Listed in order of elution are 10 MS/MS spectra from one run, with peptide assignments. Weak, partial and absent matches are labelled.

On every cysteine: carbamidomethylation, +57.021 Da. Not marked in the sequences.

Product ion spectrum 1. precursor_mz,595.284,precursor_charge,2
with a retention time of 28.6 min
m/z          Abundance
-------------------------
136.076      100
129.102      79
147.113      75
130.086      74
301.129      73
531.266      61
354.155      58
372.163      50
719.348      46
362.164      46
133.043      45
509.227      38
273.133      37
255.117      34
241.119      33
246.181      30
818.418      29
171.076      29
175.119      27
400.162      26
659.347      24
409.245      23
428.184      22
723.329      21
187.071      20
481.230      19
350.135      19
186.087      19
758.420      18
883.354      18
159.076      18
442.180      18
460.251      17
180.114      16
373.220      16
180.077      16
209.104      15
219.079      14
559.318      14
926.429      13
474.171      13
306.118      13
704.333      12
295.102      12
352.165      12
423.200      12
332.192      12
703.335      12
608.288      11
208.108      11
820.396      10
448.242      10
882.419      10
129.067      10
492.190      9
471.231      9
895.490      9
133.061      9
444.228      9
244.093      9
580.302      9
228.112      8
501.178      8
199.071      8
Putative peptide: not identified

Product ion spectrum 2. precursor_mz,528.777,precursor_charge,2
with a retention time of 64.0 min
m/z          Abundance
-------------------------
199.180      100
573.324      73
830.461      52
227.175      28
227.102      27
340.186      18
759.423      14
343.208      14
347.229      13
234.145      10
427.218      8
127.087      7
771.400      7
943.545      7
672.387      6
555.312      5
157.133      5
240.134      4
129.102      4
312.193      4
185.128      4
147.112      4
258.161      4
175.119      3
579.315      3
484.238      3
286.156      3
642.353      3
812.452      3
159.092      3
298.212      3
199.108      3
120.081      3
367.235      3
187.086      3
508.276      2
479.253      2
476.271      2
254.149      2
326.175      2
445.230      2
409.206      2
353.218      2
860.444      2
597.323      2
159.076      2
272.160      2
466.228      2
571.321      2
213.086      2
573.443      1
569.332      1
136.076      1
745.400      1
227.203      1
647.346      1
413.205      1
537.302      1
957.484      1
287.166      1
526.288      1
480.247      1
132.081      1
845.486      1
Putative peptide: VWEALDPAR
Estimated confidence: fairly high, 85%
Close rivals: none
Bond coverage: 6 of 8
Peak assignments: y1 (175.119), y3 (343.208), y5 (571.321), y6 (642.353), y7 (771.400), y8 (957.484), b2 (286.156), a2 (258.161), imm. W (159.092)
Probably mixed in: IIASVPEISK/2 at m/z 528.82, with y1 (147.112), b2 (227.175), y2 (234.145), b3 (298.212), y3 (347.229), y4 (476.271), y5 (573.324), y7 (759.423), y8 (830.461), y9 (943.545)

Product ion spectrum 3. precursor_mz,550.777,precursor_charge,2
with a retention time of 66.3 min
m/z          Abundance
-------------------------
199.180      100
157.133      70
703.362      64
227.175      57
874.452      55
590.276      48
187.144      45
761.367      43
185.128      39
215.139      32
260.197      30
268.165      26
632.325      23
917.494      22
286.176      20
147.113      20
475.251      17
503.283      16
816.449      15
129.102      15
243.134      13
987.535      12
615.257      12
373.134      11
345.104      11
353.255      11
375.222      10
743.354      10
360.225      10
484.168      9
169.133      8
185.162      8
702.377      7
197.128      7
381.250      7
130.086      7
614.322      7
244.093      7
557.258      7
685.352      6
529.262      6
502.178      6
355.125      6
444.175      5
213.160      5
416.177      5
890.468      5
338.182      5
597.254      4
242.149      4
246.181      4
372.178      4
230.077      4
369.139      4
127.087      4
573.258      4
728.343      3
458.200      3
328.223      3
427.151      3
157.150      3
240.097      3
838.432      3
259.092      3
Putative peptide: no peptide assigned
Seems to contain ions of: LLIEEGADIK/2 at m/z 550.81, with y1 (147.113), b2 (227.175), y2 (260.197), y3 (375.222), y5 (503.283), y6 (632.325), y7 (761.367), y8 (874.452), y9 (987.535)

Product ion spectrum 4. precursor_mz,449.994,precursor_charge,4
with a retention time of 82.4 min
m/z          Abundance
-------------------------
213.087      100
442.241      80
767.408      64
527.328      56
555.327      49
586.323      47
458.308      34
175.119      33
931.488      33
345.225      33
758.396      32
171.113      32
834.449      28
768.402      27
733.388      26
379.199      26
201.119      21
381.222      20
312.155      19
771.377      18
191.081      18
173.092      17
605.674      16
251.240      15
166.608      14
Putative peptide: none found

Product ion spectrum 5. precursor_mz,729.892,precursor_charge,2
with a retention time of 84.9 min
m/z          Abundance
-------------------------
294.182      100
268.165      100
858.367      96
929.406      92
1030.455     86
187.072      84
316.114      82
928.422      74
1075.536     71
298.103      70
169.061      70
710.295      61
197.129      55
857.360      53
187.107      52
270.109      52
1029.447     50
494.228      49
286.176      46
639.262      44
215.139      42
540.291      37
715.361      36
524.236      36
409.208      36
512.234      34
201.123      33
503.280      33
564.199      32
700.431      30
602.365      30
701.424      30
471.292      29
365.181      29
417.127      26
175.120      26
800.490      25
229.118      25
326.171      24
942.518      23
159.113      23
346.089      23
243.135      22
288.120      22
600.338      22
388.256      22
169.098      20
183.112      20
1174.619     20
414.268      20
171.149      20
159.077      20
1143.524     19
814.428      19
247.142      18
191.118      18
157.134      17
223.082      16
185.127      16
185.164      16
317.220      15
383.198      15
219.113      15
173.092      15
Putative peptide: not identified
Seems to contain ions of: EGELTAFADDDFK/2 at m/z 729.32, with b2 (187.072), y2 (294.182), b3 (316.114), y3 (409.208), y4 (524.236), y5 (639.262), y6 (710.295), y9 (1029.447)

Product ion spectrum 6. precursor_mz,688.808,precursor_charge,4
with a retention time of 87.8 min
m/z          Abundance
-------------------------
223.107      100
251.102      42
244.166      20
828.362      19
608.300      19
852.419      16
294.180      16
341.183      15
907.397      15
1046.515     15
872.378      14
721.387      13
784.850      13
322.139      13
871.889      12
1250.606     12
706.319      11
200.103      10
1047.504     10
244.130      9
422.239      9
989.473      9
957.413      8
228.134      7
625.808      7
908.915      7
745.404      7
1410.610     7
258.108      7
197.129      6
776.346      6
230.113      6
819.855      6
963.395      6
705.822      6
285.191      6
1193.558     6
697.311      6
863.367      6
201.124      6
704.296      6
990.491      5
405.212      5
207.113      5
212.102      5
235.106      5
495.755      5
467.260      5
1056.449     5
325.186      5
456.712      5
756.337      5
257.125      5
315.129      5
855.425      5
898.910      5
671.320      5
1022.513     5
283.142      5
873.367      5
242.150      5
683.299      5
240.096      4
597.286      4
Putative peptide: unknown

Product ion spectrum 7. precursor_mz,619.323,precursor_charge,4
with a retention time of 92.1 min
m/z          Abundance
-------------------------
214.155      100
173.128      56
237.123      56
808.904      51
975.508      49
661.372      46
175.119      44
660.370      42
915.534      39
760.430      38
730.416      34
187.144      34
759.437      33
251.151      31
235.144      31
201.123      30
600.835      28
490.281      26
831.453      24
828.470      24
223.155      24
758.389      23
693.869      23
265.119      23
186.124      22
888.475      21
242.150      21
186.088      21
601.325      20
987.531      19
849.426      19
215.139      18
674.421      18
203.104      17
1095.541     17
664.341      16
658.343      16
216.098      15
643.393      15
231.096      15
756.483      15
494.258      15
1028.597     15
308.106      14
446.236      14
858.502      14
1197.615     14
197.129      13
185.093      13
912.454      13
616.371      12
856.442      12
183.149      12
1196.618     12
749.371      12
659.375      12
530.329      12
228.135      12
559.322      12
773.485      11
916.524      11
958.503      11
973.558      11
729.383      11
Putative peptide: none found

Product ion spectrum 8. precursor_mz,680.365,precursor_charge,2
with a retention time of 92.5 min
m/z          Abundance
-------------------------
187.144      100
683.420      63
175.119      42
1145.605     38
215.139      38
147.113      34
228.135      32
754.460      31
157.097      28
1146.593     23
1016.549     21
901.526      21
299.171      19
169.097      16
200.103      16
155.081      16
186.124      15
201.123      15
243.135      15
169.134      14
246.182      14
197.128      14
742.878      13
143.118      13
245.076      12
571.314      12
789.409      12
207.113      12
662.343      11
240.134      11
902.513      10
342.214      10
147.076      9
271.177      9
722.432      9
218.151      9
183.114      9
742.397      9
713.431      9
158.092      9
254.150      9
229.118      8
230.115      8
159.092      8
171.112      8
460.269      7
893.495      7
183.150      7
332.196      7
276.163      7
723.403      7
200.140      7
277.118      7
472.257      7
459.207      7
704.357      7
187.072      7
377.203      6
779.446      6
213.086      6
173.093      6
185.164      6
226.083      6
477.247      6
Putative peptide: TIEDFAPVGLAAR
Estimated confidence: fairly high, 90%
Close rivals: none
Bond coverage: 6 of 12
Peak assignments: y1 (175.119), y7 (683.420), y7 2+ (342.214), y8 (754.460), y9 (901.526), y10 (1016.549), y11 (1145.605), b2 (215.139), b4 (459.207), y1-NH3 (158.092), b2-H2O (197.128), a2 (187.144), PVG internal (254.150)

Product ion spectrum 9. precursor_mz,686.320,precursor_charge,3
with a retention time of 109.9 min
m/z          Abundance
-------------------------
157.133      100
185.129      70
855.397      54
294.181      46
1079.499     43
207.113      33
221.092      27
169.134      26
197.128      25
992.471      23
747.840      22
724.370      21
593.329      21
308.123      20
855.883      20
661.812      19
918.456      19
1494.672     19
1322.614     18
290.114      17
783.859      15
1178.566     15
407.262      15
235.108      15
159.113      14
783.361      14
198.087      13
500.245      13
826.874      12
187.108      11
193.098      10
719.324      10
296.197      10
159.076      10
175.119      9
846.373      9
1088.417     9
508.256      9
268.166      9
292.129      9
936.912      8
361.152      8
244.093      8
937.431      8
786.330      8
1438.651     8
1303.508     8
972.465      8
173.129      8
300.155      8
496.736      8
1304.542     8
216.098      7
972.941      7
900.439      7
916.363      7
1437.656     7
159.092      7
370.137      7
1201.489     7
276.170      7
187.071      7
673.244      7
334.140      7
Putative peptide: unidentified

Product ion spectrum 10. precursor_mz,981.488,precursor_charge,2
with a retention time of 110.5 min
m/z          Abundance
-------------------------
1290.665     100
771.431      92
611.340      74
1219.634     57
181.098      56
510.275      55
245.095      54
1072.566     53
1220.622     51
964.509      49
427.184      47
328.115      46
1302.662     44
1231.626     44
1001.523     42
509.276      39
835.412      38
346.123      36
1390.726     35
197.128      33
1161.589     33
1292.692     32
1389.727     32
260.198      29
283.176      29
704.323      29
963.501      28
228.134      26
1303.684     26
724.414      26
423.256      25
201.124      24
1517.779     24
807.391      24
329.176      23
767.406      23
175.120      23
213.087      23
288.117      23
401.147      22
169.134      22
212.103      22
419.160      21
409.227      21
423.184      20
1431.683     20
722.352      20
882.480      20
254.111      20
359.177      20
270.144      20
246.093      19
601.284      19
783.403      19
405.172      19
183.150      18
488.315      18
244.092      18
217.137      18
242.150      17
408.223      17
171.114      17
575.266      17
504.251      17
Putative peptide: DETVQVAFATEPGELISR
Estimated confidence: fairly high, 90%
Close rivals: none
Bond coverage: 10 of 17
Peak assignments: y1 (175.120), y4 (488.315), y7 (771.431), y9 (1001.523), y10 (1072.566), y11 (1219.634), y12 (1290.665), y13 (1389.727), y14 (1517.779), b3 (346.123), y8-H2O (882.480), b3-H2O (328.115), b4-H2O (427.184), y13 13C (1390.726)

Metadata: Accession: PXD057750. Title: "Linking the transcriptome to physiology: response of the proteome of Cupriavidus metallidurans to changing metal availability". The sample originates from Cupriavidus metallidurans CH34. Conditions of this sample: medium: Tris-buffered mineral salt medium with sodium gluconate. Digestion protease: trypsin. For these measurements the instrument was Orbitrap Exploris 480 and fragmentation was done by HCD.